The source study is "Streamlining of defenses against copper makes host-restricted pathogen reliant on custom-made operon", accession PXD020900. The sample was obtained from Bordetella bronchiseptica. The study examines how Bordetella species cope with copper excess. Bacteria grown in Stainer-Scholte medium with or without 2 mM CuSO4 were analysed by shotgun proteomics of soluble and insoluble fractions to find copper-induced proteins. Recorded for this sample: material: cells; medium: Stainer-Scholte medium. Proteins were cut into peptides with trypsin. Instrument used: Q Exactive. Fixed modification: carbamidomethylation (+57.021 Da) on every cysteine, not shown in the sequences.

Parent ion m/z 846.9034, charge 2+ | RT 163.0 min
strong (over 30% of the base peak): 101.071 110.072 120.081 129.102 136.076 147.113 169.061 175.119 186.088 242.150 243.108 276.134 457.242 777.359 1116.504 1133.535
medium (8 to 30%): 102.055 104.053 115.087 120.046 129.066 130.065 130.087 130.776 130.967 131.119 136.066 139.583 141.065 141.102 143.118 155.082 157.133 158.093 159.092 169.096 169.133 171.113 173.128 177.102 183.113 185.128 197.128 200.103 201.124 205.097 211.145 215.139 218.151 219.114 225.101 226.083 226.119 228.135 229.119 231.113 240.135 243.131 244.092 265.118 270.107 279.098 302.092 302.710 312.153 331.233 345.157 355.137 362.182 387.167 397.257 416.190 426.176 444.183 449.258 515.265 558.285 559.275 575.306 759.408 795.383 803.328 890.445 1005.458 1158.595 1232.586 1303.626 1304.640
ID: GQGFAVQDLSDDELAK
Conf.: 0.99
Modified residues: none; Bond coverage: 12 of 15; Source protein: L-threonine dehydratase (ilvA_2, A0ABR4RAI0); Location: 413-428; Neutral mass: 1691.792 Da; Residues the ladder does not order: G1-Q2, S10-D11, D12-E13
Fragment annotation: imm Q 101.071, imm E 102.055, imm F 120.081, y1-H2O 129.102, y1-NH3 130.087, y1 147.113, a2 158.093, b2-NH3 169.061, b2 186.088, y2-NH3 201.124, y2 218.151, b3-H2O 225.101, b3-NH3 226.083, b3 243.108, internal GFA 276.134, y3 331.233, b5-NH3 444.183, y5-NH3 558.285, y5 575.306, y7 777.359, y8 890.445, y9 1005.458, y10-NH3 1116.504, y10 1133.535, y11 1232.586, y12 1303.626, y12 13C 1304.640